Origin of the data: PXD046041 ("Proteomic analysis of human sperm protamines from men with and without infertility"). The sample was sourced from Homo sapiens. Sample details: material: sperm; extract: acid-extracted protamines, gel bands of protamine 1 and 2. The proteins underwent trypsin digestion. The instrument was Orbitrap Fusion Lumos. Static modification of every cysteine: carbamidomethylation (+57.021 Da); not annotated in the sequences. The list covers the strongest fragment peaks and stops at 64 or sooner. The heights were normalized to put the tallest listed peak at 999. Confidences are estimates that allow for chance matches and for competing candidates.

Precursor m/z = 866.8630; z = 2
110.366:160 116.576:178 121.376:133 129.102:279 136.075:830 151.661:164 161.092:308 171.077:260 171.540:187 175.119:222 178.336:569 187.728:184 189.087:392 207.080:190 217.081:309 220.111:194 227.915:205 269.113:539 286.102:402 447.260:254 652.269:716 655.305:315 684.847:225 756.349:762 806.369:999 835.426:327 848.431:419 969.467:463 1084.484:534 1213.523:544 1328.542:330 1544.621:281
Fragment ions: 136.075 imm Y, 161.092 a2, 171.077 b2-H2O, 189.087 b2, 217.081 int. TD, 269.113 y2, 286.102 b3-H2O, 655.305 y5, 756.349 y6, 969.467 y8, 1084.484 y9, 1213.523 y10, 1328.542 y11, 1544.621 y13
Sequence: STDTDEDNVTRTEYS (99%)
Mods: none; Chemical formula: C68H105N19O34; Monoisotopic mass: 1731.7071 Da; Precursor error: +2.5 ppm; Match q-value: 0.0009; Source protein: Calcium-binding tyrosine phosphorylation-regulated protein (CABYR, O75952); Protein's organism: Homo sapiens; Neutral mass: 1731.711 Da; Cleavage: one end was not made by the enzyme; Order not shown by the fragments: S1-T2, D3-T4, N8-V9, R11-E13, Y14-S15